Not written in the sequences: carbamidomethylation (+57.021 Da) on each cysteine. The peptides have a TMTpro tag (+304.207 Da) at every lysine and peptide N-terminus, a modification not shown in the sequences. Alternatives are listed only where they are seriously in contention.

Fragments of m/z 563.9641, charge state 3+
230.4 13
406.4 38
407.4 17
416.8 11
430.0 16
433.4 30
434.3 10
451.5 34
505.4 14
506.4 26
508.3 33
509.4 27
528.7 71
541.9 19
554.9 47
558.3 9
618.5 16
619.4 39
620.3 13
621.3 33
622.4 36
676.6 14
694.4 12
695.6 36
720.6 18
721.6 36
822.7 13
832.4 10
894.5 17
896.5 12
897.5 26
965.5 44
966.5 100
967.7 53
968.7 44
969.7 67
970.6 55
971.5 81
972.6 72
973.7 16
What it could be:
1. AQNDVM[+15.9949]EMK | 0.85
Formula: C58[13C]14H122N14[15N]4O23S2
Theoretical neutral mass: 1688.8723 Da
Precursor mass error: -1.1 ppm
Matched intensity: 15%
Bond coverage: 4 of 8
Protein match: B-cell receptor-associated protein 29 (BCAP29, Q9UHQ4)
Position in protein: 201-209
Precursor neutral mass: 1688.870 Da
Explained peaks:
- y1, 451.5
- y4 2+, 430.0
- b3, 618.5
- b5, 832.4
- b5 2+, 416.8
- b7 2+, 554.9
- y1-H2O, 433.4
- y3-NH3, 694.4
- parent-H2O 3+, 558.3
- y1-H2O isotope, 434.3

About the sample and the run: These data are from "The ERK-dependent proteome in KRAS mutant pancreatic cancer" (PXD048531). Species: Homo sapiens. Sample details: material: cultured cells; health: pancreatic ductal adenocarcinoma (KRAS mutant); extract: total peptides (global proteome); multiplexed conditions: SCH772984 1 uM vs vehicle (DMSO), 1 h and 24 h; fraction: 16. Digestion of the proteins employed trypsin. Which instrument and fragmentation? Orbitrap Fusion Lumos and CID. Fragment m/z values are accurate only to about 0.5.